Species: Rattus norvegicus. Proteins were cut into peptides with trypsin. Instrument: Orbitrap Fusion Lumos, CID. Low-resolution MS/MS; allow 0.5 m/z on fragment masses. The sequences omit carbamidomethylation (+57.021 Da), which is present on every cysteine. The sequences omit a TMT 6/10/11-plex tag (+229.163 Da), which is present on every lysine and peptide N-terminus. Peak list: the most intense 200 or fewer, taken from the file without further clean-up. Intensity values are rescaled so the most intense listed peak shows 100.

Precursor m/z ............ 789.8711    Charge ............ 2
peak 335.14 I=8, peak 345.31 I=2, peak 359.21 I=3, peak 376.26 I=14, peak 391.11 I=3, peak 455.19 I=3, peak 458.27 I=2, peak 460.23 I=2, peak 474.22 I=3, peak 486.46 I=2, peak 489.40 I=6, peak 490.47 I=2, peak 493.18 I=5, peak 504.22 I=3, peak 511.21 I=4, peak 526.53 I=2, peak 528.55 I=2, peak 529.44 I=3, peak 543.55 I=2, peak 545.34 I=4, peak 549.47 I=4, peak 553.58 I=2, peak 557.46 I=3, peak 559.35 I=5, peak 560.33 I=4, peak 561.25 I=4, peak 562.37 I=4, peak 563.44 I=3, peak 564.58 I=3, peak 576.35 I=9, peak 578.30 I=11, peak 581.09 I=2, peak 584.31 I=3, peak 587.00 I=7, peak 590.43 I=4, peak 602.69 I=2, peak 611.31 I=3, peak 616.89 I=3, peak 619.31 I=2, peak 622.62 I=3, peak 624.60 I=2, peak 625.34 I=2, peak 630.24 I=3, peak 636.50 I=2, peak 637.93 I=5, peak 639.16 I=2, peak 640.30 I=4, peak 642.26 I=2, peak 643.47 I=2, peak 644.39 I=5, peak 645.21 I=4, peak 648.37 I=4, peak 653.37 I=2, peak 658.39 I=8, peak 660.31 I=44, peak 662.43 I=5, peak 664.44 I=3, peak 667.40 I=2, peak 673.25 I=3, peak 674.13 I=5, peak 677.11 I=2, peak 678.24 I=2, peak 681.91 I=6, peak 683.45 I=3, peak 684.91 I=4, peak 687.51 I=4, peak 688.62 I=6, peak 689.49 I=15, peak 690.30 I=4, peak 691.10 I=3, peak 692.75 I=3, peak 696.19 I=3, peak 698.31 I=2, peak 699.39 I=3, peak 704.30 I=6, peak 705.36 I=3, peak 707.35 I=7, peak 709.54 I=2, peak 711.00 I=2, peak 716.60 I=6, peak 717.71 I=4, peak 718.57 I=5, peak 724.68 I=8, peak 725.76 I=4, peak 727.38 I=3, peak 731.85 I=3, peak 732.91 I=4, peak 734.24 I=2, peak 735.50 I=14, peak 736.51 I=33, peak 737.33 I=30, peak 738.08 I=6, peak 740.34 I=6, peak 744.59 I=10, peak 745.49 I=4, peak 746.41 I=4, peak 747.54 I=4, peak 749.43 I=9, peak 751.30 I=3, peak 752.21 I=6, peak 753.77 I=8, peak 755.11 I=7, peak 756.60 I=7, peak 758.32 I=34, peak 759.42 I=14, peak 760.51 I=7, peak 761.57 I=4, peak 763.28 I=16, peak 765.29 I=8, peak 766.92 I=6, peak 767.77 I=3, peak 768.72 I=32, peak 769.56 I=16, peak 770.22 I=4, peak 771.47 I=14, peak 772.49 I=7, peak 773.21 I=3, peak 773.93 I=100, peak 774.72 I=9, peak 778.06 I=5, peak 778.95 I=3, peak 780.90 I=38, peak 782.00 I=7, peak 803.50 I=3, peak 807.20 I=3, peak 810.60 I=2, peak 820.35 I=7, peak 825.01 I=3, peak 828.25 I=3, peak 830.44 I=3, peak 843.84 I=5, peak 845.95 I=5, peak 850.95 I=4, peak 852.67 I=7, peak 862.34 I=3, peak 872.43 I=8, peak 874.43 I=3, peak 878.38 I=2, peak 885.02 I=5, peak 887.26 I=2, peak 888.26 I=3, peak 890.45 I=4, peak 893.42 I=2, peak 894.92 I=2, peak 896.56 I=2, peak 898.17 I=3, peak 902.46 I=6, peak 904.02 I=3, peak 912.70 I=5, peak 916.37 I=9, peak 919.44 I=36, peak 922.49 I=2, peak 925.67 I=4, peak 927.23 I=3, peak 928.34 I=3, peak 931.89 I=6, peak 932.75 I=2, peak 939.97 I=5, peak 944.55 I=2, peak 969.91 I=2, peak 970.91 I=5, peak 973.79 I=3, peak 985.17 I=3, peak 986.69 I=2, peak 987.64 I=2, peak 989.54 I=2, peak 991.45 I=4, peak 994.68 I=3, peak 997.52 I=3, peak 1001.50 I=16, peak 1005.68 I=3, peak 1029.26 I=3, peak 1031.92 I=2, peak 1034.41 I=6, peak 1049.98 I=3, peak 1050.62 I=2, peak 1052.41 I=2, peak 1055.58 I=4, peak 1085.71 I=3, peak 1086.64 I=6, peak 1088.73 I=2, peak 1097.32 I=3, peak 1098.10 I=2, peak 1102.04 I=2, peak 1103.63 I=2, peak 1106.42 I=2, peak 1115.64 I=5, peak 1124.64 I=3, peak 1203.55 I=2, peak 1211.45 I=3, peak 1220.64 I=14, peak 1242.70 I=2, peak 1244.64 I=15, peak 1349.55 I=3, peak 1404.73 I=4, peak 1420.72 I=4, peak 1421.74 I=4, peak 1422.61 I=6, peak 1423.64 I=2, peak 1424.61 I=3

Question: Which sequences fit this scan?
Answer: EWDVLENECR 99%

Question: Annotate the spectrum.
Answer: 335.14 [y2]; 578.30 [y4]; 707.35 [y5]; 820.35 [y6]; 919.44 [y7]; 1220.64 [y9]; 359.21 [b1]; 545.34 [b2]; 660.31 [b3]; 759.42 [b4]; 872.43 [b5]; 1001.50 [b6]; 1115.64 [b7]; 1244.64 [b8]; 1404.73 [b9]; 780.90 [parent-18^2]; 760.51 [b4 isotope]

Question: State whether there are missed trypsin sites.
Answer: No missed sites.

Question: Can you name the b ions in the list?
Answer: b1, b2, b3, b4, b5, b6, b7, b8 and b9.

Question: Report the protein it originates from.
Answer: Sarcolemmal membrane-associated protein (Slmap, P0C219), residues 694 to 703.